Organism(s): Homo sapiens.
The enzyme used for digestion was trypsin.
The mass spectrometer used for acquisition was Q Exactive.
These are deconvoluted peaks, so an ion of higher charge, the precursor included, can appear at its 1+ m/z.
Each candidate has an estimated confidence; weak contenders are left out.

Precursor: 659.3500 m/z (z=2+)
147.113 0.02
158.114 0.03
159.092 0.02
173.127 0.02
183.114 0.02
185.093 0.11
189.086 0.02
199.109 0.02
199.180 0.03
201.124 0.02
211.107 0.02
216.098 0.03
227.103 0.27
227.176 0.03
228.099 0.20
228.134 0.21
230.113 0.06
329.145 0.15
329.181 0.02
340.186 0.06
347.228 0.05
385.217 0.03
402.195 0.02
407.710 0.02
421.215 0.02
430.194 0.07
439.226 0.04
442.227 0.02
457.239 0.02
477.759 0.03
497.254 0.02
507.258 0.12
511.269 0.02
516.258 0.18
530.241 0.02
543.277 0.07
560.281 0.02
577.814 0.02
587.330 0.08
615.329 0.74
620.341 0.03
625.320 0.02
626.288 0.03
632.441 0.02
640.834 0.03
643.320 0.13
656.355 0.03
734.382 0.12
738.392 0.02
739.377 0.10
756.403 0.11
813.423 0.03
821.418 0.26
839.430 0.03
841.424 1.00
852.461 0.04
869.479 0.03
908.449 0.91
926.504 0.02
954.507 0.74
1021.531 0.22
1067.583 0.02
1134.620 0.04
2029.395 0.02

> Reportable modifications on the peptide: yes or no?
The answer is no.

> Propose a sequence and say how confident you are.
YSIPSHRTTQK [0.85] / anything else [0.15]

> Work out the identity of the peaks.
147.113 y1
421.215 b7²⁺
477.759 y8²⁺
577.814 y10²⁺
839.430 y7-H2O
841.424 b7
954.507 y8
1067.583 y9

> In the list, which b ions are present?
b7.

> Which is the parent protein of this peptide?
Claudin-8 (CLDN8, P56748), residues 197 to 207.